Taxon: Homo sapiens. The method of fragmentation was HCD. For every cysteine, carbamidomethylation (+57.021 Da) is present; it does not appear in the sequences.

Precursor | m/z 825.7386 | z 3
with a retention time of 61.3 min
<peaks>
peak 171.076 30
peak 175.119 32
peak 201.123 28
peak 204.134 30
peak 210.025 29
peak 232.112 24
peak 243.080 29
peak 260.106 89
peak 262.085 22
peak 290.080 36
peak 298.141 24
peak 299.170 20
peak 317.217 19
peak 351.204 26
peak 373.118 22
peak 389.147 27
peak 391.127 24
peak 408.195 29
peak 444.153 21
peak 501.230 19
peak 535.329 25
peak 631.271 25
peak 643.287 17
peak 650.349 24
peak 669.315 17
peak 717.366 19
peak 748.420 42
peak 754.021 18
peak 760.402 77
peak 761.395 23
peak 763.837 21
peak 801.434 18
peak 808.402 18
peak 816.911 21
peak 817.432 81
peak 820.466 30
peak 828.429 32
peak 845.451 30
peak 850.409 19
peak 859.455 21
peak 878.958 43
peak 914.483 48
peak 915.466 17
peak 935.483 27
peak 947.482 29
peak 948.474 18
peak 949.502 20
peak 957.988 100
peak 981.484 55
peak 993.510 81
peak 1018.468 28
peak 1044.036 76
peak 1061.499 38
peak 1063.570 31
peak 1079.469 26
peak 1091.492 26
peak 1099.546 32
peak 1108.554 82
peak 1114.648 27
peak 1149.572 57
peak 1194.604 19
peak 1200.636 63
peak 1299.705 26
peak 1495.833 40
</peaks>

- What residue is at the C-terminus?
  Lysine (K)

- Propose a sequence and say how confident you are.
  VCETASATCPVVHKDGIDLAGFK
How sure: confident, 99%

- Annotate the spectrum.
  957.988,y18(2+)
260.106,b2
1108.554,y21(2+)
993.510,y19(2+)
1044.036,y20(2+)
1200.636,y11
914.483,y17(2+)
878.958,y16(2+)
748.420,y14(2+)
1495.833,y14
290.080,int. CE
828.429,y15(2+)
1099.546,y21-H2O(2+)
1063.570,y10
820.466,y8
1018.468,b19-H2O(2+)
935.483,y9
389.147,b3
351.204,y3
1299.705,y12
535.329,y5
391.127,int. CET
232.112,a2
650.349,y6
373.118,int. CET-H2O
262.085,int. TC